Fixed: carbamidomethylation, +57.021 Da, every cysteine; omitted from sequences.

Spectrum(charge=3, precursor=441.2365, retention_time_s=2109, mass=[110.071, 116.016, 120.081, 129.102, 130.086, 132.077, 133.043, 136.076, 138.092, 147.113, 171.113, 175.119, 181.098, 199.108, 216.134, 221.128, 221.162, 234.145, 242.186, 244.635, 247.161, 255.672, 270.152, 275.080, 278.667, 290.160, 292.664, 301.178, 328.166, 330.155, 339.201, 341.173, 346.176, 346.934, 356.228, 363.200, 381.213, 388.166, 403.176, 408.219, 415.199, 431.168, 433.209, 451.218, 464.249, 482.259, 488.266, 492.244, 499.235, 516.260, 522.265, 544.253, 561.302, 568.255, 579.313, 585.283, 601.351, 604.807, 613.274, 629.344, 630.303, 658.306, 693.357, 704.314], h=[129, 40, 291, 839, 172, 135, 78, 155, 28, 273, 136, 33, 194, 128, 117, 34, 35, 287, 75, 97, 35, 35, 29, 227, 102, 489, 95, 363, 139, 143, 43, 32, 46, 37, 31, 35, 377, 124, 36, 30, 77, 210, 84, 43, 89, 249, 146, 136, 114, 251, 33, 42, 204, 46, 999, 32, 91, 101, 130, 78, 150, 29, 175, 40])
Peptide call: IKNCLNPTFSK [near certain, 99%]
PTMs: only the fixed ones
Chemical formula: C58H96N16O17S
Theoretical neutral mass: 1320.6860 Da
Precursor mass error: +1.3 ppm
Matched intensity: 72%
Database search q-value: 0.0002
Taxon: Felis catus
Observed mass: 1320.688 Da
Residues whose order the peaks leave open: none
Ion assignments:
ion	m/z
y5	579.313
y1-H2O	129.102
y5++	290.160
y3	381.213
imm. F	120.081
y2	234.145
y1	147.113
b4	516.260
y4	482.259
int NC	275.080
y5-H2O	561.302
int PT-H2O	181.098
y6	693.357
y1-NH3	130.086
a4	488.266
int PTF-H2O	328.166
int PT-CO	171.113
int PT	199.108
int NCL	388.166
y2-H2O	216.134
b4-NH3	499.235
y10++	604.807
a5	601.351
y4-H2O	464.249
int PTFS	433.209
imm. C(cam)	133.043
b5	629.344
b2	242.186
int PTF	346.176
b3-NH3	339.201
int KNC	403.176
y3-H2O	363.200
b3	356.228

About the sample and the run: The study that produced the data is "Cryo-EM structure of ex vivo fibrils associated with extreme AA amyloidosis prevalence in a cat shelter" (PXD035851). The sample is from Felis catus. AA amyloid fibrils were extracted post-mortem from the kidney of a domestic short hair cat that died of renal failure in a shelter with high AA amyloidosis prevalence. The fibril extract was analysed by cryo-EM for structure and by LC-MS/MS to identify the fibril protein (serum amyloid A). There is a single proteomics run and no comparison groups. Recorded for this sample: strain: domestic short hair; material: kidney; health: AA amyloidosis with renal failure; setting: animal shelter. For digestion, trypsin was used. Run on Q Exactive, fragmented with HCD.